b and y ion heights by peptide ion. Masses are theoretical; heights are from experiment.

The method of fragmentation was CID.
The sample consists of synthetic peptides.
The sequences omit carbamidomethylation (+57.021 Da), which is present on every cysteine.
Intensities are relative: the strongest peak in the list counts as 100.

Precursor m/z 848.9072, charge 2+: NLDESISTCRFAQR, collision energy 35
303.1775 1 y2
343.1612 1 b3
374.2146 2 y3
469.7349 1 y7²⁺
472.2038 1 b4
513.2509 2 y8²⁺
521.2831 7 y4
559.2358 1 b5
569.7929 2 y9²⁺
588.7693 1 b10²⁺
613.3090 27 y10²⁺
662.3035 1 b11²⁺
672.3199 1 b6
677.8303 100 y11²⁺
697.8221 1 b12²⁺
735.3437 9 y12²⁺
759.3519 1 b7
761.8514 1 b13²⁺
791.8857 4 y13²⁺
837.4148 1 y6
860.3996 1 b8
938.4625 1 y7
1020.4302 1 b9
1025.4945 1 y8
1138.5786 1 y9
1176.5314 4 b10
1225.6106 1 y10
1323.5997 1 b11
1394.6368 2 b12
1522.6954 9 b13

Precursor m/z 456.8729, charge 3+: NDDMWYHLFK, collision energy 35
147.1128 1 y1
204.1363 1 y3²⁺
230.0771 25 b2
294.1812 3 y2
345.1041 6 b3
354.1974 36 y5²⁺
407.2653 6 y3
447.2371 76 y6²⁺
476.1446 7 b4
481.6767 1 b7²⁺
512.7573 51 y7²⁺
538.2188 2 b8²⁺
544.3242 4 y4
570.2708 100 y8²⁺
627.7842 79 y9²⁺
662.2239 1 b5
707.3875 4 y5
825.2872 1 b6
893.4669 3 y6
962.3461 1 b7
1024.5073 1 y7
1075.4302 1 b8

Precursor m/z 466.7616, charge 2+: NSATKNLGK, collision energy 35
147.1128 9 y1
202.0822 39 b2
204.1343 16 y2
216.1343 1 y4²⁺
273.1194 20 b3
280.1818 5 y5²⁺
308.6561 2 b6²⁺
317.2183 10 y3
330.7056 5 y6²⁺
365.1981 6 b7²⁺
366.2242 44 y7²⁺
374.1670 44 b4
393.7089 3 b8²⁺
409.7402 100 y8²⁺
431.2613 43 y4
502.2620 3 b5
559.3562 34 y5
616.3049 7 b6
660.4039 96 y6
729.3890 14 b7
731.4410 83 y7
786.4105 18 b8
818.4730 7 y8

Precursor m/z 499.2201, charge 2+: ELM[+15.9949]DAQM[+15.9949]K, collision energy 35
147.1128 11 y1
243.1339 15 b2
247.1256 2 y4²⁺
294.1482 41 y2
378.1568 69 y6²⁺
390.1693 14 b3
422.2068 84 y3
434.6988 39 y7²⁺
493.2439 58 y4
505.1963 3 b4
576.2334 26 b5
608.2708 100 y5
704.2920 11 b6
755.3062 61 y6
851.3274 17 b7
868.3903 15 y7

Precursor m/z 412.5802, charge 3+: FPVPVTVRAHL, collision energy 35
132.1019 2 y1
135.0840 1 y2²⁺
245.1284 12 b2
269.1608 1 y2
298.1874 2 y5²⁺
340.1979 1 y3
344.1969 9 b3
348.7112 1 y6²⁺
398.2454 3 y7²⁺
441.2496 1 b4
446.7718 100 y8²⁺
448.7713 1 b8²⁺
496.2990 74 y4
496.3060 74 y9²⁺
540.3181 1 b5
544.8324 39 y10²⁺
552.8193 26 b10²⁺
595.3674 1 y5
641.3657 1 b6
696.4152 3 y6
795.4835 1 y7
892.5363 3 y8
896.5353 1 b8
967.5724 1 b9

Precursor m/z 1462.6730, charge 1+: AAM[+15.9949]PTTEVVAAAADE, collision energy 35
476.1987 1 y5
488.2173 1 b5
547.2358 1 y6
589.2650 1 b6
646.3043 1 y7
718.3076 4 b7
745.3727 2 y8
817.3760 13 b8
874.4153 1 y9
916.4445 37 b9
975.4630 1 y10
987.4816 49 b10
1058.5187 83 b11
1076.5106 1 y11
1129.5558 100 b12
1173.5634 12 y12
1200.5929 67 b13
1315.6199 27 b14
1320.5988 4 y13
1391.6359 1 y14

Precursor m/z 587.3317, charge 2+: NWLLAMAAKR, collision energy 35
175.1190 5 y1
301.1295 41 b2
303.2139 4 y2
324.1865 2 y6²⁺
374.2510 12 y3
380.7285 2 y7²⁺
414.2136 71 b3
437.2706 23 y8²⁺
445.2881 20 y4
500.2758 4 b9²⁺
527.2977 15 b4
530.3102 16 y9²⁺
576.3286 42 y5
598.3348 7 b5
647.3657 78 y6
729.3752 5 b6
760.4498 100 y7
800.4124 4 b7
871.4495 3 b8
873.5339 82 y8
999.5444 3 b9
1059.6132 1 y9